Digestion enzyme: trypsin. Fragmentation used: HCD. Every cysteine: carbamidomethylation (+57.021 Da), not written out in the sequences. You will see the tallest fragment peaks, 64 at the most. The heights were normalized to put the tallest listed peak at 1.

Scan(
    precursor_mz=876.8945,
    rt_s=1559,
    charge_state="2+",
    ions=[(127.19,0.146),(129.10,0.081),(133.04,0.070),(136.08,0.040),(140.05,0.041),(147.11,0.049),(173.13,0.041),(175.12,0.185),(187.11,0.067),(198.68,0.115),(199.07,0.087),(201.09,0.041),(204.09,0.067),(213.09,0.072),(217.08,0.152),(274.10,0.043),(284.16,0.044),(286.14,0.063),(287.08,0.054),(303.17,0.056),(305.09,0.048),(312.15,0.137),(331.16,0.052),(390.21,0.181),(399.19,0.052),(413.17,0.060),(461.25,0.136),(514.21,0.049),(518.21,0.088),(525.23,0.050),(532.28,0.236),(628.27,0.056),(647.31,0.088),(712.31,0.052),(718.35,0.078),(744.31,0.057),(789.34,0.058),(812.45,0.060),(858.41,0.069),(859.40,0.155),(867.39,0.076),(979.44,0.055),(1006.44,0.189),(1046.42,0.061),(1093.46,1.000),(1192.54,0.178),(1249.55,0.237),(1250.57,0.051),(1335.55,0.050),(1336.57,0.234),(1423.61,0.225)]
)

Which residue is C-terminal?
R, arginine.

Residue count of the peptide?
A total of 17 residues.

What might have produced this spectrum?
ESISSGVSQCADAASQR (secure, 99%)

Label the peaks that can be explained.
175.12	y1
390.21	y3
461.25	y4
532.28	y5
647.31	y6
718.35	y7
1006.44	y9
1093.46	y10
1192.54	y11
1249.55	y12
1336.57	y13
1423.61	y14
712.31	y14++
217.08	b2
199.07	b2-H2O
312.15	b3-H2O
399.19	b4-H2O
187.11	VS internal
331.16	SSGV internal
133.04	immonium C(cam)

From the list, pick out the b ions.
b2.

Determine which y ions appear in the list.
y1, y3, y4, y5, y6, y7, y9, y10, y11, y12, y13 and y14.

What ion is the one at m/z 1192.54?
That peak, m/z 1192.54, is y11: the last 11 residues (VSQCADAASQR), charge 1+.

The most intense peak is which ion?
m/z 1093.46 is identified as y10, representing the last 10 residues (SQCADAASQR), charge 1+.